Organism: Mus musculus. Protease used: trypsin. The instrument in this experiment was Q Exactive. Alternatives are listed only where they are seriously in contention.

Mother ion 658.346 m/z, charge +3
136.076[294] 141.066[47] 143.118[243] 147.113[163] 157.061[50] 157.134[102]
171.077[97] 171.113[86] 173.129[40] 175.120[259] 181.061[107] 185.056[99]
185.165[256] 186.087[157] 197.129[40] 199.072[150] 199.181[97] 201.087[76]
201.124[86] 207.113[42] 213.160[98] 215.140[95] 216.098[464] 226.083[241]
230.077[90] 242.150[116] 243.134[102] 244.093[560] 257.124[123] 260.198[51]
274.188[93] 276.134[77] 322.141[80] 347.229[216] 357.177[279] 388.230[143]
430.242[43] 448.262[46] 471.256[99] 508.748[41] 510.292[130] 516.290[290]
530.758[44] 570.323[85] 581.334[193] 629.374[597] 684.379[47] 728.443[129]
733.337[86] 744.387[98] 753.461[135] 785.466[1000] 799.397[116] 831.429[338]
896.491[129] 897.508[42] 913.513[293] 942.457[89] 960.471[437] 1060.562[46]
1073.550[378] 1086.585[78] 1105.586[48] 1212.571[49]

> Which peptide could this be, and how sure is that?
VAKGDVNDNFQGVLQNVR
Probability: 99%

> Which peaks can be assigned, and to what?
175.120 = y1+, 274.188 = y2+, 388.230 = y3+, 516.290 = y4+, 629.374 = y5+, 728.443 = y6+, 785.466 = y7+, 171.113 = b2+, 471.256 = b5+, 570.323 = b6+, 799.397 = b8+, 530.758 = b10++, 896.491 = y8-NH3+, 143.118 = a2+